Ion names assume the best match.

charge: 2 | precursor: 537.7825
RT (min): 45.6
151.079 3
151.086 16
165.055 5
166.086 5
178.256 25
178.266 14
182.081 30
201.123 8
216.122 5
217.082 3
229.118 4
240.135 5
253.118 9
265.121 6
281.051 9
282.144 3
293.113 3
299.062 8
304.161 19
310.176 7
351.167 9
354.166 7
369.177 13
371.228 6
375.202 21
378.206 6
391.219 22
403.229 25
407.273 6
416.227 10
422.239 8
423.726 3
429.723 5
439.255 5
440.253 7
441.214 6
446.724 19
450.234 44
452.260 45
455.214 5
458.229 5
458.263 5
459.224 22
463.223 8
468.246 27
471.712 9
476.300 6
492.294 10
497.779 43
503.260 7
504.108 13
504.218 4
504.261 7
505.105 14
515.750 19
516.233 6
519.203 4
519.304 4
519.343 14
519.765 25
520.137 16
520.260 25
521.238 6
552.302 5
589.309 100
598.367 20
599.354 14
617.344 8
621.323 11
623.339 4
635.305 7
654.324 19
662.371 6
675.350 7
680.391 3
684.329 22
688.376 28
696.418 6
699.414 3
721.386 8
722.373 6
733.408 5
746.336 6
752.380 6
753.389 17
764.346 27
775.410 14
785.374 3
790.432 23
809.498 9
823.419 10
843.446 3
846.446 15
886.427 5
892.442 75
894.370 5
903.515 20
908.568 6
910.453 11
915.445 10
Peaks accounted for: {"y2 +ER": 304.161, "y3 +V": 403.229, "y4 +W": 589.309, "y5 +V": 688.376, "y6 +S": 775.410, "y7 +A": 846.446, "y7 2+": 423.726, "b2 +EV": 229.118, "b3-H2O": 282.144, "b4-H2O": 369.177, "b5-H2O": 468.246, "b6-H2O": 654.324, "b7-H2O": 753.389, "a2": 201.123}
Proposed peptide: EVASVWVER 0.99
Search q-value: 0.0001 | Organism: Homo sapiens | Order taken from the database: E1-V2, E8-R9
Looks chimeric with: KEISYTTSF (2+), giving y1 166.086, y2 253.118, y3 354.166, b3 371.228, y4 455.214, b4 458.263, b5 621.323, b6 722.373, b7 823.419, b8 910.453

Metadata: Species sampled: Homo sapiens. Experimental condition: material: brain tumor tissue; clinical group: medulloblastoma; extract: HLA class I immunoprecipitation (W6/32). Measurement was carried out with no protease digestion. Note that the data were acquired on Orbitrap Fusion Lumos with CID fragmentation.